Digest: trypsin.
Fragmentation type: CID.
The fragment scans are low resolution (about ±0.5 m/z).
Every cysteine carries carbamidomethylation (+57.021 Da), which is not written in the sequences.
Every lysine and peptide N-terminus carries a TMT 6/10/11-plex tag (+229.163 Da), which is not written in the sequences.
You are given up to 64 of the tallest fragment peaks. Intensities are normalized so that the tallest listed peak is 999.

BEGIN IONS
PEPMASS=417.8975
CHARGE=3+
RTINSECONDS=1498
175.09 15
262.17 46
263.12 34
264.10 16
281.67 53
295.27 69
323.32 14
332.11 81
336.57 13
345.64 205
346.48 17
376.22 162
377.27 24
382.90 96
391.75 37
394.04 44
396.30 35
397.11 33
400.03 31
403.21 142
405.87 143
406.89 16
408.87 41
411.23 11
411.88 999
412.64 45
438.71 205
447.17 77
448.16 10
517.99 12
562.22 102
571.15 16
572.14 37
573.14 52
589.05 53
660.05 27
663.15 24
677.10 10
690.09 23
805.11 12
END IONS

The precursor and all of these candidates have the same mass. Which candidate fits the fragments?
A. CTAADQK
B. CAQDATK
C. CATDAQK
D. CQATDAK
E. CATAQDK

Answer: D, CQATDAK. Compare the matched b and y ions: 4 for A, 5 for B, 6 for C, 10 for D and 5 for E.

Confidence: very high
Peaks accounted for: 281.67 is y3²⁺, 332.11 is y4²⁺, 345.64 is b4²⁺, 376.22 is y1, 377.27 is y1 M+1, 394.04 is b5-H2O²⁺, 403.21 is b5²⁺, 411.88 is precursor-H2O³⁺, 438.71 is b6²⁺, 447.17 is y2, 448.16 is y2 M+1, 562.22 is y3, 572.14 is b3-NH3, 589.05 is b3, 663.15 is y4, 690.09 is b4